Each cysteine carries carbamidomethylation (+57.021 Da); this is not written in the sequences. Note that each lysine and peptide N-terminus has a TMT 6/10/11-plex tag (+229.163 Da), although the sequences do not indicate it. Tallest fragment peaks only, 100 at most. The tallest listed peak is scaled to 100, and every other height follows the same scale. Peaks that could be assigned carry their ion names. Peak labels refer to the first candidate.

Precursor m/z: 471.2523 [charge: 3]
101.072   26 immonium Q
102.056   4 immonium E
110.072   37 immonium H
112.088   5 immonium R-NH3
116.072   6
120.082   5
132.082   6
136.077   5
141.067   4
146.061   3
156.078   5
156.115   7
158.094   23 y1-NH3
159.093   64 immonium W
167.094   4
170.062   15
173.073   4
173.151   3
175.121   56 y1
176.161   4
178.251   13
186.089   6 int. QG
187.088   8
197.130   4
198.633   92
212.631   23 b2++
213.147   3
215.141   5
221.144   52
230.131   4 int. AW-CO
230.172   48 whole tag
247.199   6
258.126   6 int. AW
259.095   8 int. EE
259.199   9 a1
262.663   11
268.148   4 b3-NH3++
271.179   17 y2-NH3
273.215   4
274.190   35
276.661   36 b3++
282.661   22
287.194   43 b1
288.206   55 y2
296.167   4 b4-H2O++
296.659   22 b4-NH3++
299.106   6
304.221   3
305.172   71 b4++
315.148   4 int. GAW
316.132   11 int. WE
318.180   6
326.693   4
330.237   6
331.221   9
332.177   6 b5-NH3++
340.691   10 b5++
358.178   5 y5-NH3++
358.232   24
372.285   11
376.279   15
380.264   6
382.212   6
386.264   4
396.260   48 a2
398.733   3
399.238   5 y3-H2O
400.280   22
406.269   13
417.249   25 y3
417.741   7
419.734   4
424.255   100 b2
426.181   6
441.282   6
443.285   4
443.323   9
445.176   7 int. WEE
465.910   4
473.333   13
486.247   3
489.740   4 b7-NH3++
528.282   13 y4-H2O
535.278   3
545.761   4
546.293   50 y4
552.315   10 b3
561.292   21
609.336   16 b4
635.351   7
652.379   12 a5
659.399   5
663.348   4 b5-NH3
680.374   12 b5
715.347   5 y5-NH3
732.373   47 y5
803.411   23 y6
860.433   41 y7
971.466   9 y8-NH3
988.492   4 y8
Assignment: GHQGAWEELR
Confidence: 99%
PTMs: only the fixed ones
Molecular formula: C59[13C]4H95N18[15N]O18
Bonds covered: 9 of 9
Organism: Desulfitobacterium hafniense

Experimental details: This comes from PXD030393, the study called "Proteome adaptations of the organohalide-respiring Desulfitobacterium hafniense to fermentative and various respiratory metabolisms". Organism(s): Desulfitobacterium hafniense DCB-2. Recorded for this sample: strain: DCB-2; material: cells; extract: OFF-Gel peptide fraction; fraction: 05. Digestion enzyme: trypsin. Instrument: Orbitrap Fusion Lumos (fragmentation by HCD).